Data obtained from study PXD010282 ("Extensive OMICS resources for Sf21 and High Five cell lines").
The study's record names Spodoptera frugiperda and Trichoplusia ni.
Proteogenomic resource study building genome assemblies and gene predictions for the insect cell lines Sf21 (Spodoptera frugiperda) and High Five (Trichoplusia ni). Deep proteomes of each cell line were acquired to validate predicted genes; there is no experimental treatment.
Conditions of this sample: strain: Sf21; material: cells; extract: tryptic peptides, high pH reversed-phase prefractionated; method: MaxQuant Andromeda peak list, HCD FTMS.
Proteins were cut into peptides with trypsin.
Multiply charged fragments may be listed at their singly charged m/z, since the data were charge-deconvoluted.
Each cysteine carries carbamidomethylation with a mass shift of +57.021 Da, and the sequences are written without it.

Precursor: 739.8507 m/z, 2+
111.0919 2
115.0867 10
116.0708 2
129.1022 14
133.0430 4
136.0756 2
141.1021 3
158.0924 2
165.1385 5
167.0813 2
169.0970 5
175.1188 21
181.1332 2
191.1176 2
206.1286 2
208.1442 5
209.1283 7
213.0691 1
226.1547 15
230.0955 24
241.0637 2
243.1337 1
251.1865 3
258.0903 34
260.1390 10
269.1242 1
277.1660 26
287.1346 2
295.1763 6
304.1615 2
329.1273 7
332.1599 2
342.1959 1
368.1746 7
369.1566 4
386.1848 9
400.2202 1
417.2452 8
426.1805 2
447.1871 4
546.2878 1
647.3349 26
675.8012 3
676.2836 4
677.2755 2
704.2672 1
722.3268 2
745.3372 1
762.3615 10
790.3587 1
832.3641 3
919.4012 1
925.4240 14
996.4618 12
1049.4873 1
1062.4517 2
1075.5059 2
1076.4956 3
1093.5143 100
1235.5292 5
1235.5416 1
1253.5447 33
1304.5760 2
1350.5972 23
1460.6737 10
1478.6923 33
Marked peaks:
| m/z | ion |
|---|---|
| 175.1188 | y1 |
| 304.1615 | y2 |
| 417.2452 | y3 |
| 546.2878 | y4 |
| 647.3349 | y5 |
| 762.3615 | y6 |
| 925.4240 | y7 |
| 996.4618 | y8 |
| 1093.5143 | y9 |
| 1253.5447 | y10 |
| 1350.5972 | y11 |
| 675.8012 | y11²⁺ |
| 226.1547 | b2 |
| 386.1848 | b3 |
| 832.3641 | b7 |
| 1062.4517 | b9 |
| 1304.5760 | b11 |
| 158.0924 | y1-NH3 |
| 287.1346 | y2-NH3 |
| 400.2202 | y3-NH3 |
| 745.3372 | y6-NH3 |
| 1075.5059 | y9-H2O |
| 1076.4956 | y9-NH3 |
| 1235.5416 | y10-H2O |
| 208.1442 | b2-H2O |
| 209.1283 | b2-NH3 |
| 368.1746 | b3-H2O |
| 369.1566 | b3-NH3 |
| 1478.6923 | precursor |
| 141.1021 | int PA-CO |
| 169.0970 | int PA |
| 230.0955 | int PC-CO |
| 243.1337 | int EL |
| 258.0903 | int PC |
| 329.1273 | int CPA |
| 332.1599 | int PAY |
| 426.1805 | int PCPA |
| 447.1871 | int PAYD |
| 677.2755 | int PAYDTE |
| 704.2672 | int PCPAYD |
| 133.0430 | immonium C(cam) |
| 136.0756 | immonium Y |
Matches:
- KPCPAYDTELER [99%]
Mods: only the fixed ones
Calculated mass: 1477.6871 Da
Mass error: -0.2 ppm
Intensity explained: 79%